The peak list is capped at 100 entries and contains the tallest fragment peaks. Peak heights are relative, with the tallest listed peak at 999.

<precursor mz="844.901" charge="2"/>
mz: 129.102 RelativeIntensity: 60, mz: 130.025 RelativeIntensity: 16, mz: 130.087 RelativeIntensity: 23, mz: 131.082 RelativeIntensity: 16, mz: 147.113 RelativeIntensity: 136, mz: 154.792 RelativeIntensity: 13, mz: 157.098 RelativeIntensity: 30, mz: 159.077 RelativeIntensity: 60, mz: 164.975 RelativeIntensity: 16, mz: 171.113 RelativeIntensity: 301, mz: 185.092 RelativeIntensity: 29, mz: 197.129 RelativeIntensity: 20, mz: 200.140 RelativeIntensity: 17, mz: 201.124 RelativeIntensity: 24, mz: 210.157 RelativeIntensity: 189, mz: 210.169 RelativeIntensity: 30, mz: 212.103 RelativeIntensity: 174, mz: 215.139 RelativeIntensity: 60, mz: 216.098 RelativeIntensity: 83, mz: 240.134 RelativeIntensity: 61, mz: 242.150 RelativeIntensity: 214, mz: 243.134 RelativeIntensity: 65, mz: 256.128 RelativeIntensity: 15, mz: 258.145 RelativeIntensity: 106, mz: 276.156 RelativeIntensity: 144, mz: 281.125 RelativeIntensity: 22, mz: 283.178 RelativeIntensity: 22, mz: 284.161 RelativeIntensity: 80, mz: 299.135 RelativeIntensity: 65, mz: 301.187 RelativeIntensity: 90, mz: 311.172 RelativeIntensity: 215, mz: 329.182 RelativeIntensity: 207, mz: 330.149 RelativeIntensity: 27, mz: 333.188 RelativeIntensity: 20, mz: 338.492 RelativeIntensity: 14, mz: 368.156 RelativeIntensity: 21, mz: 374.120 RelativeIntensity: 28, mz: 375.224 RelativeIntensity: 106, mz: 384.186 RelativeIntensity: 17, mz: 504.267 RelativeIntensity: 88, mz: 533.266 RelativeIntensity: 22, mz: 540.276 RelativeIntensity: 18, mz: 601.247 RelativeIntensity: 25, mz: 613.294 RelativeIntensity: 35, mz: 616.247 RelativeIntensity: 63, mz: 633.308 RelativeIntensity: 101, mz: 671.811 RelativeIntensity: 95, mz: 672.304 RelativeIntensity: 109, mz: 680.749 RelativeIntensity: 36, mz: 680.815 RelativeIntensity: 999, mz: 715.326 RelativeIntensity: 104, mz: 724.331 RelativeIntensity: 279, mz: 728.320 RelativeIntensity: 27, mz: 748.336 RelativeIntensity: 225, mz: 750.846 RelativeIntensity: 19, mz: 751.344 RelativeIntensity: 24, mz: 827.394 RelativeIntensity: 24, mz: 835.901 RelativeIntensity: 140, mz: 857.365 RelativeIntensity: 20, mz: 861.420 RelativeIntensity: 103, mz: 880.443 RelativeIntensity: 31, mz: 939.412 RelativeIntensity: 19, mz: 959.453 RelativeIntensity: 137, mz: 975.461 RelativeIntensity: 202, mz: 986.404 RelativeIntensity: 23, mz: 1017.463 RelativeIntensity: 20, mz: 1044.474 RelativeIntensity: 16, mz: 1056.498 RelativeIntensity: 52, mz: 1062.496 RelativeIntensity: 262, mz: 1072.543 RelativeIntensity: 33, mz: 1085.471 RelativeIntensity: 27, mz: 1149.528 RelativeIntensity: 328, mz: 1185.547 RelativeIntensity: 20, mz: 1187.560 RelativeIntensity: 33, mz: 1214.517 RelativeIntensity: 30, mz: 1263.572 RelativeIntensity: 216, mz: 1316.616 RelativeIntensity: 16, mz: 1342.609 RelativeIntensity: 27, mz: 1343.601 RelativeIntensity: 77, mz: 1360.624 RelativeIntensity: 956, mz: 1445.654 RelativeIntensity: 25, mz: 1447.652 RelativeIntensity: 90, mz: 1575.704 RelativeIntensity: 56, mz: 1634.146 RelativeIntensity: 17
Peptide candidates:
* IGASPNSSNIDEEVEK (prob. 0.99)
PTMs: none
Elemental formula: C69H113N19O30
Calculated monoisotopic mass: 1687.7901 Da
Share of listed intensity explained: 83%
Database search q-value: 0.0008
Source protein: Phosphomethylpyrimidine synthase (thiC, Q55894)
Location: 81-96
Taxon: Synechocystis sp.
Precursor neutral mass: 1687.787 Da
Specificity: one end was not made by the enzyme
Order not shown by the fragments: none
Assignments: y12 2+ 680.815; y12 1360.624; y10 1149.528; b2 171.113; y13 2+ 724.331; y9 1062.496; y6 748.336; y11 1263.572; b4-H2O 311.172; b3 242.150; b4 329.182; y8 975.461; int PN 212.103; y2 276.156; p-H2O 2+ 835.901; y1 147.113; y12-NH3 2+ 672.304; y3 375.224; y2-H2O 258.145; y13-H2O 2+ 715.326; y7 861.420; y5 633.308; y12-H2O 2+ 671.811; y13 1447.652; a4 301.187; y4 504.267; int GAS 216.098; y12-NH3 1343.601; int SPN 299.135; y1-H2O 129.102; int AS 159.077; y15 1575.704; b11 1056.498; int PNSSNI 613.294; int SP-CO 157.098; int SP 185.092; int DEE 374.120; y12-H2O 1342.609; y14-NH3 2+ 751.344; y1-NH3 130.087; int SPN-H2O 281.125; b12 1185.547; y14-H2O 2+ 750.846; b6 540.276; int AS-CO 131.082; int ASP 256.128

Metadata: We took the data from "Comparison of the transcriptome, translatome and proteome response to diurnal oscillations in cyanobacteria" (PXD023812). Species sampled: Synechocystis sp. PCC 6803 substr. GT-I. Experimental condition: strain: PCC 6803 substrain GT-I; material: cells; medium: BG-11; setting: turbidostat photobioreactor, artificial day-night light regime, 7% CO2. The peptides result from digestion with trypsin. Acquired on Q Exactive HF with HCD.